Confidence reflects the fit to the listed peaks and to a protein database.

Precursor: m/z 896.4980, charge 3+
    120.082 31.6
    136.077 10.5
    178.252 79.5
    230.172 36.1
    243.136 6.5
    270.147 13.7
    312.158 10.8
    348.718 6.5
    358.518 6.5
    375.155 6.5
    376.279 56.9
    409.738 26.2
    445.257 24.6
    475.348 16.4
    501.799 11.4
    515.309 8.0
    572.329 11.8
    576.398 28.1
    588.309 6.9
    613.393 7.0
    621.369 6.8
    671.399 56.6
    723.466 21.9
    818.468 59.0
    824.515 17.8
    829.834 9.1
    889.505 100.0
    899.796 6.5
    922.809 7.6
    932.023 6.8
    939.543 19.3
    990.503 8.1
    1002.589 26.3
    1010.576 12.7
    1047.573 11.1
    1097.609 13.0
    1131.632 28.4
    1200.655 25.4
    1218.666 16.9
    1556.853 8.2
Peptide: (tmt)-PSTGVFALESVTATSADTFTVK(tmt)
How sure: confident
PTMs: a TMT 6/10/11-plex tag on the N-terminus and a TMT 6/10/11-plex tag on K22; Theoretical neutral mass: 2686.4471 Da; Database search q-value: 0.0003; Source protein: Putative cell wall binding repeat 2-containing protein (Dhaf_4483, B8FWI6); Position in protein: 305-326; Neutral mass: 2686.472 Da; Cleavage: one end was not made by the enzyme; Order not shown by the fragments: P1-T3, V11-T14
Identified fragments: 120.082 (F immonium) | 230.172 (whole tag) | 243.136 (internal LE) | 375.155 (internal TSAD) | 376.279 (y1) | 475.348 (y2) | 515.309 (b3) | 572.329 (b4) | 576.398 (y3) | 671.399 (b5) | 723.466 (y4) | 818.468 (b6) | 824.515 (y5) | 889.505 (b7) | 939.543 (y6) | 1002.589 (b8) | 1010.576 (y7) | 1097.609 (y8) | 1131.632 (b9) | 1200.655 (b10-18) | 1218.666 (b10) | 1556.853 (y13)

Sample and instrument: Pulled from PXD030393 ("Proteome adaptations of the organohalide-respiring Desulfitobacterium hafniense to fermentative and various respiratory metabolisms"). Species sampled: Desulfitobacterium hafniense DCB-2. Sample details: strain: DCB-2; material: cells; extract: OFF-Gel peptide fraction; fraction: 02. The sample was digested using trypsin. These are HCD spectra acquired on Orbitrap Fusion Lumos.